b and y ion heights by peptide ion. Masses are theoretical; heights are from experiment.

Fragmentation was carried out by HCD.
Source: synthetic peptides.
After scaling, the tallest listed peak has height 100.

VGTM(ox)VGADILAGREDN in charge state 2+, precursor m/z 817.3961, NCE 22
405.180 60 b4
504.249 60 b5
590.253 100 y5
661.290 80 y6
693.856 20 b14++
739.351 40 y14++
747.334 20 b8
751.369 80 b15++
767.862 20 y15++
774.374 80 y7
860.418 20 b9
887.458 20 y8
973.502 20 b10
1002.485 40 y9
1044.539 20 b11
1130.544 100 y11
1229.612 20 y12

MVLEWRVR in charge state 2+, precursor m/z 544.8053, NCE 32
175.119 86 y1
231.116 100 b2
274.187 15 y2
308.688 92 y4++
344.200 21 b3
373.209 10 y5++
429.751 47 y6++
479.285 28 y7++
616.368 29 y4
745.410 19 y5
815.423 23 b6
858.494 46 y6
914.492 25 b7

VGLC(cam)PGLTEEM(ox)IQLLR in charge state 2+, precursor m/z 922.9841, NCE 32
157.097 6 b2
175.119 16 y1
270.181 39 b3
288.203 11 y2
401.287 11 y3
430.212 23 b4
527.265 3 b5
529.346 13 y4
574.803 2 y9++
584.286 3 b6
642.430 6 y5
697.370 4 b7
708.382 71 y12++
788.397 25 y13++
789.465 8 y6
798.418 1 b8
918.508 13 y7
1047.550 19 y8
1148.598 45 y9
1261.682 9 y10
1318.703 15 y11
1415.756 100 y12
1575.787 4 y13

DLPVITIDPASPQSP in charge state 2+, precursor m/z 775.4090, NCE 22
116.071 34 y1
203.103 47 y2
229.118 5 b2
326.171 21 b3
425.239 63 b4
428.214 100 y4
515.246 20 y5
538.324 58 b5
639.371 48 b6
683.336 78 y7
752.455 24 b7
798.363 85 y8
867.482 27 b8
911.447 14 y9
1012.495 45 y10
1035.572 10 b10
1122.604 40 b11
1125.579 24 y11
1347.715 14 b13
1434.747 12 b14

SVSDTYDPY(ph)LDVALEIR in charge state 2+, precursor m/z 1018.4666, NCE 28
175.119 4 y1
187.108 9 b2
288.203 4 y2
389.167 3 b4
417.246 4 y3
490.214 17 b5
530.330 3 y4
601.367 15 y5
634.818 38 y10++
692.331 5 y11++
700.435 13 y6
768.305 10 b7
815.462 9 y7
928.546 4 y8
1268.629 100 y10
1383.656 47 y11
1546.719 11 y12

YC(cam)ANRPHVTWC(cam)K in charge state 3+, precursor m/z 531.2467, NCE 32
147.113 10 y1
307.143 29 y2
324.101 15 b2
333.145 2 b5++
450.201 12 b7++
464.229 2 y7++
493.223 12 y3
499.735 4 b8++
542.279 2 y8++
550.259 6 b9++
594.270 23 y4
599.301 16 y9++
634.819 100 y10++
643.298 6 b10++
665.282 3 b5
693.339 9 y5
714.835 79 y11++
723.314 1 b11++
830.398 1 y6
899.394 5 b7
927.451 5 y7
998.463 1 b8